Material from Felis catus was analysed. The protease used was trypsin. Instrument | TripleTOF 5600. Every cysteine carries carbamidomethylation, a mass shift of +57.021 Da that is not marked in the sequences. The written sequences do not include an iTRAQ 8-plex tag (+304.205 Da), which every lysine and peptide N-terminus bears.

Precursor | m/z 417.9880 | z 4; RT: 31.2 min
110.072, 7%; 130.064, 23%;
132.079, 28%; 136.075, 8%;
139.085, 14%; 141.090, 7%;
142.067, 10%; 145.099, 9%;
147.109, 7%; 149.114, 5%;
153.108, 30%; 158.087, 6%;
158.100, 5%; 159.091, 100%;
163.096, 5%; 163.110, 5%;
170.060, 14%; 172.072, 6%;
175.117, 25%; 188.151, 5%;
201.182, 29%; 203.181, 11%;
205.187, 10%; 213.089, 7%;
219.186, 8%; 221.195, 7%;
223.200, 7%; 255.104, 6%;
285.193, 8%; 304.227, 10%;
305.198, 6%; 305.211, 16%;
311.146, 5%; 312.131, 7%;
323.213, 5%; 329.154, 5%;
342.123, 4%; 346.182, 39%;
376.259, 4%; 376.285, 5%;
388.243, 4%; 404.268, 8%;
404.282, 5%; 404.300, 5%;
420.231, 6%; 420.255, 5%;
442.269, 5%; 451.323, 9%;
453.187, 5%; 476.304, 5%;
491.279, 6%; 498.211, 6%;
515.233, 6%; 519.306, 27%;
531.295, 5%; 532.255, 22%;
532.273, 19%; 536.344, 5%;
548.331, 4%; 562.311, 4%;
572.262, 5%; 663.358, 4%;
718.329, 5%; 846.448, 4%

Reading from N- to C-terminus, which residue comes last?
Arginine, i.e. R.

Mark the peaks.
175.12  y1+
346.18  y3+
532.26  y4+
718.33  y5+
404.28  b1+
519.31  b2+
476.30  b3++
329.15  y3-NH3+
515.23  y4-NH3+
376.29  a1+
159.09  W immonium
305.21  intact tag

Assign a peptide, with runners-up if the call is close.
VDKWWGNR (confidence 99%)

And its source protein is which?
Large ribosomal subunit protein uL6 (RPL9, A0ABI7YIG8), residues 57 to 64.